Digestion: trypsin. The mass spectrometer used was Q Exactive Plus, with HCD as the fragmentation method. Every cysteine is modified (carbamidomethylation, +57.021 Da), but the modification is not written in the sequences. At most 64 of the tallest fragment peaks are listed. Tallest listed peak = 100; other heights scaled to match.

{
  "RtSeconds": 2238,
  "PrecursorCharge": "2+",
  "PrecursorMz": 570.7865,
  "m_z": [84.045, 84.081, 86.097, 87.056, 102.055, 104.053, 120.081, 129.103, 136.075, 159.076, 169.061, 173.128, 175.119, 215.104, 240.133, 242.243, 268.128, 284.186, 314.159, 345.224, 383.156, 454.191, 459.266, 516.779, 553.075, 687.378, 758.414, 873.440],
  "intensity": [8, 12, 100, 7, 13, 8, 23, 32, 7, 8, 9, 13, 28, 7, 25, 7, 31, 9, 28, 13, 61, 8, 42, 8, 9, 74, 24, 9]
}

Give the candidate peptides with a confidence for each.
(-17.03)-QGVDADINGLR, probability 99%

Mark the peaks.
a1 84.045; immonium L/I 86.097; immonium N 87.056; b2 169.061; y1 175.119; internal VD 215.104; a3 240.133; b3 268.128; y3 345.224; b4 383.156; b5 454.191; y4 459.266; y6 687.378; y7 758.414; y8 873.440